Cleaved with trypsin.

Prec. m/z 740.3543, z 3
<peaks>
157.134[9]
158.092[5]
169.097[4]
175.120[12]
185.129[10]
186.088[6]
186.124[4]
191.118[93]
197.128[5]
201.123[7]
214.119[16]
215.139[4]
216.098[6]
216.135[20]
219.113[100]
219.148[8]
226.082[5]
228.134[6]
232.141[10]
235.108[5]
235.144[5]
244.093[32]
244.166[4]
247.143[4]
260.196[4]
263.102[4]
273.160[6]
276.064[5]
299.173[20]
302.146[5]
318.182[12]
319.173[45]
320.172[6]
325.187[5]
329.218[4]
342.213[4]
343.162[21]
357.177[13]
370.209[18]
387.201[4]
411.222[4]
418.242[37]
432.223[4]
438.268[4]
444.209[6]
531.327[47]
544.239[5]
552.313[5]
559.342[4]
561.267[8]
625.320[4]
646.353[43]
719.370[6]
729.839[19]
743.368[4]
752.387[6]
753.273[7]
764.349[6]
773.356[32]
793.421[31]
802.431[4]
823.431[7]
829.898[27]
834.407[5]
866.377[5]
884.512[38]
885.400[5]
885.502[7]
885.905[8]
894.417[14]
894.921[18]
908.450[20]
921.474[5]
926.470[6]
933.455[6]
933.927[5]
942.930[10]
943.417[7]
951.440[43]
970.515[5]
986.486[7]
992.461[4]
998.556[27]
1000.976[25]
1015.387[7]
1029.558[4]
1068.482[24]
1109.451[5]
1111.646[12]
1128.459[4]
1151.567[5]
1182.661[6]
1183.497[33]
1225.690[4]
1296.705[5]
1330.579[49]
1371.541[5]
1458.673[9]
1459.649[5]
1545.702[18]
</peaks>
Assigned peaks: 158.092: y_1-NH3 | 175.120: y_1 | 186.124: VN-CO internal | 191.118: a_2 | 201.123: IS internal | 214.119: VN internal | 216.098: NE-CO internal | 216.135: SK internal | 219.113: b_2 | 219.148: FV-CO internal | 226.082: NE-H2O internal | 232.141: y_2 | 235.108: FD-CO internal | 244.093: NE internal | 247.143: FV internal | 263.102: FD internal | 276.064: DC[Carbamidomethyl] internal | 302.146: y_3-NH3 | 318.182: b_3 | 319.173: y_3 | 329.218: ISK internal | 343.162: VNE internal | 357.177: NEI internal | 418.242: y_4 | 432.223: b_4 | 444.209: NEIS internal | 531.327: y_5 | 544.239: b_5-NH3 | 561.267: b_5 | 646.353: y_6 | 729.839: y_12 2+ | 743.368: b_7-H2O | 764.349: y_13-H2O 2+ | 773.356: y_13 2+ | 793.421: y_7 | 829.898: y_14 2+ | 885.905: y_15-NH3 2+ | 894.417: y_15 2+ | 894.921: y_15 2+ 13C | 908.450: y_8 | 942.930: y_16-NH3 2+ | 951.440: y_16 2+ | 992.461: y_17-NH3 2+ | 1000.976: y_17 2+ | 1068.482: y_9 | 1151.567: b_10 | 1183.497: y_10 | 1330.579: y_11 | 1458.673: y_12 | 1545.702: y_13
Assignment: AFVNEISKFDC[Carbamidomethyl]DFDLVSGR [99%]
Mods: carbamidomethylation on C11 | Calculated mass: 2218.0365 Da | Error: +2.1 ppm | Residues whose order the peaks leave open: A1-F2